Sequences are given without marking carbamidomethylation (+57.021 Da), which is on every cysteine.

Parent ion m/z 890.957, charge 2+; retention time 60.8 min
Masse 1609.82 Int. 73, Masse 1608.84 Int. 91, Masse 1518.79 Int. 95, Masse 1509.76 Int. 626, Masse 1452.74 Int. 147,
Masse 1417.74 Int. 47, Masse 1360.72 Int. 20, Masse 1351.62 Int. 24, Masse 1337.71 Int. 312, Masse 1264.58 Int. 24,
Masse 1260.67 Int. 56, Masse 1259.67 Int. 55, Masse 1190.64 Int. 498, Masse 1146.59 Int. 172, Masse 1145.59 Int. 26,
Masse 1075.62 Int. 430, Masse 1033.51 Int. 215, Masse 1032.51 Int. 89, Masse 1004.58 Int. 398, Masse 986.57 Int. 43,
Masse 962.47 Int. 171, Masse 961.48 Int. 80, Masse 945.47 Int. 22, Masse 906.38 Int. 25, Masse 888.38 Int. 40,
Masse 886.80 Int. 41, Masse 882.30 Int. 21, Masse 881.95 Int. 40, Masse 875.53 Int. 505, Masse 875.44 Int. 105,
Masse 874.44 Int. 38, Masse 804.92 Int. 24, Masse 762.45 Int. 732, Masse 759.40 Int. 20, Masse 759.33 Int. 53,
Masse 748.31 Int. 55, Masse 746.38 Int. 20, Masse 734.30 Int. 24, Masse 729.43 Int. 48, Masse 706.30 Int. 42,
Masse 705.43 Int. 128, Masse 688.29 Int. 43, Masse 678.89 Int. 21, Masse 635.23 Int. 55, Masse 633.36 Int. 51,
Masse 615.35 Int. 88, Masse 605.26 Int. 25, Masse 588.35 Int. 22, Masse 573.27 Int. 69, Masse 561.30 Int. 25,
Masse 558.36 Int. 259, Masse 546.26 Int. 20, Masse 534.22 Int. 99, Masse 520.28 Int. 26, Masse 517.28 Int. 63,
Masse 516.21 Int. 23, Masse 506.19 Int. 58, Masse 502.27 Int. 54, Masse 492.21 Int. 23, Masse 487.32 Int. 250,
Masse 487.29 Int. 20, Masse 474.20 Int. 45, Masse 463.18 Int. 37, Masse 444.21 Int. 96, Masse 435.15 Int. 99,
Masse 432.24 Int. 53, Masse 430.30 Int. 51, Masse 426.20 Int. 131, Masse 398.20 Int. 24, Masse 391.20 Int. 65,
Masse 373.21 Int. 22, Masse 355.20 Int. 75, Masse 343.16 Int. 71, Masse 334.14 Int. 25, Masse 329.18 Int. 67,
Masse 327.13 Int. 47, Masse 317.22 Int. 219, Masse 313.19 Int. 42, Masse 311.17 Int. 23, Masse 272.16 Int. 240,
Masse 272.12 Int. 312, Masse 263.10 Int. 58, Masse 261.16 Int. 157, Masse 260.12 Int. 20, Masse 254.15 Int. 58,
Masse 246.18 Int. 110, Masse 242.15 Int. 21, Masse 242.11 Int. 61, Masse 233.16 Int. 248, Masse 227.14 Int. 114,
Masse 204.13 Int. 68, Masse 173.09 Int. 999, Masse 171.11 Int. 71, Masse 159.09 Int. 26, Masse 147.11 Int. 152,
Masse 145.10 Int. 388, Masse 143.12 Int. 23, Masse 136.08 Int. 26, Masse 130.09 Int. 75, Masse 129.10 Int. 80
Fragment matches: 173.09 b2, 762.45 y8, 1509.76 y15, 875.53 y9, 1190.64 y12, 1075.62 y11, 1004.58 y10, 145.10 a2, 272.12 VGD internal, 1337.71 y13, 558.36 y6, 487.32 y5, 272.16 b3, 317.22 y3, 147.11 y1, 1452.74 y14, 426.20 b5-H2O, 705.43 y7, 246.18 y2, 435.15 GDFD internal, 444.21 b5, 1608.84 y16, 129.10 y1-H2O, 130.09 y1-NH3, 171.11 AV internal, 343.16 AVGD internal, 573.27 b6-H2O, 329.18 b4, 254.15 b3-H2O, 263.10 DF internal, 759.33 b8-H2O, 430.30 y4, 986.57 y10-H2O, 688.29 b7-H2O, 706.30 b7, 313.19 AGLA internal, 881.95 prec-H2O^2, 888.38 b9-H2O, 463.18 FDAE internal, 334.14 FDA internal, 906.38 b9, 1351.62 b14, 804.92 y16^2, 311.17 b4-H2O, 143.12 AV-CO internal, 242.15 AGL internal, 746.38 y15-H2O^2
Putative peptide: TAVGDFDAELGFAGLAVK
Confidence: 99%
Modifications: none; Molecular formula: C81H125N19O26; Calculated mass: 1779.9043 Da; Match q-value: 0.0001; Source protein: Slr1753 protein (slr1753, P73032); Observed mass: 1779.899 Da; Stretches of unproven order: T1-A2

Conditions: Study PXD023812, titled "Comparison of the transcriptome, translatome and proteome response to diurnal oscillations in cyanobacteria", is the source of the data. Taxon: Synechocystis sp. PCC 6803 substr. GT-I. The sample: strain: PCC 6803 substrain GT-I; material: cells; medium: BG-11; setting: turbidostat photobioreactor, artificial day-night light regime, 7% CO2. The protein sample was treated with trypsin for digestion. MS2 spectra: HCD, acquired on Q Exactive HF.